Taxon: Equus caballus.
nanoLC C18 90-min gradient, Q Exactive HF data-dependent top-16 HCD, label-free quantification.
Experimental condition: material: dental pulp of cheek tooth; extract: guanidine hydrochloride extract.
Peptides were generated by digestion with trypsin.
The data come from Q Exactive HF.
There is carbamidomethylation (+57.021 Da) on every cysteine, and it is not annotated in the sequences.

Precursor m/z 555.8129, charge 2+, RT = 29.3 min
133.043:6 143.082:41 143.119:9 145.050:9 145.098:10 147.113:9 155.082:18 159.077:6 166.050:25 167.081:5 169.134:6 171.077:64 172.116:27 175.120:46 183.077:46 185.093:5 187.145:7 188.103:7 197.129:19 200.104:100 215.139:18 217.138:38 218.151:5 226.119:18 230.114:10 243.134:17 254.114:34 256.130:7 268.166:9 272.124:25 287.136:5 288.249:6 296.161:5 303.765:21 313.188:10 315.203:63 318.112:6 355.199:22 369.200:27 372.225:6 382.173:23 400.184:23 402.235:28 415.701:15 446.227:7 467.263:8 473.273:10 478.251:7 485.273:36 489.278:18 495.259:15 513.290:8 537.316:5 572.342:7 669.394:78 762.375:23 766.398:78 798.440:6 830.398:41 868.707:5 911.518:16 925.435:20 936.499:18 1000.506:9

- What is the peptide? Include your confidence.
  AQLEPVASPAK, confident, 99%

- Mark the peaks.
  147.113 (y1), 183.077 (b2-NH3), 200.104 (b2), 218.151 (y2), 256.130 (int. ASP), 268.166 (int. PVA), 296.161 (b3-NH3), 313.188 (b3), 315.203 (y3), 355.199 (int. PVAS), 402.235 (y4), 473.273 (y5), 572.342 (y6), 669.394 (y7), 798.440 (y8), 911.518 (y9)

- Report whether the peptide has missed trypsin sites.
  No, none.

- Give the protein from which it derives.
  Plectin (PLEC, A0A9L0RSR0), residues 1521 to 1531.

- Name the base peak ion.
  m/z 200.104 = b2; the first 2 residues (AQ), charge 1+.